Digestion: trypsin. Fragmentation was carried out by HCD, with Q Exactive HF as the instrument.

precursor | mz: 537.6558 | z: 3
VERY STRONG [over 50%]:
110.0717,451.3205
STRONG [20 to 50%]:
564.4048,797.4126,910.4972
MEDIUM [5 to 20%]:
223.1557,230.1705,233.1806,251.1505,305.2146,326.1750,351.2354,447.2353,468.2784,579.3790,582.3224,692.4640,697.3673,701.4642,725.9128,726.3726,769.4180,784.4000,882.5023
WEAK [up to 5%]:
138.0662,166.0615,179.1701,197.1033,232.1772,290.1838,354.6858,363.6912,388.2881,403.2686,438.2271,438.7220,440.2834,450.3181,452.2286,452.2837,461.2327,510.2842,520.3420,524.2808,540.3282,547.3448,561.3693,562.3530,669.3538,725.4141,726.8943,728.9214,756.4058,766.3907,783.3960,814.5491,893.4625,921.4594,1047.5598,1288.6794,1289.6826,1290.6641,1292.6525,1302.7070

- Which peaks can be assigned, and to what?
  451.3205  y1+
564.4048  y2+
701.4642  y3+
351.2354  y3++
814.5491  y4+
468.2784  b1+
582.3224  b2+
669.3538  b3+
726.3726  b4+
797.4126  b5+
910.4972  b6+
1047.5598  b7+
524.2808  b7++
893.4625  b6-NH3+
440.2834  a1+
769.4180  a5+
882.5023  a6+
223.1557  LH-CO internal
251.1505  LH internal
110.0717  imm. H
305.2146  tag ion

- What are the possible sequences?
  1) [TMTpro]-YNSGALHIK[TMTpro] | confident

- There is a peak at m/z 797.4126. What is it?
  The peak at m/z 797.4126 is assigned to b5+, which represents the first 5 residues (YNSGA), charge 1+.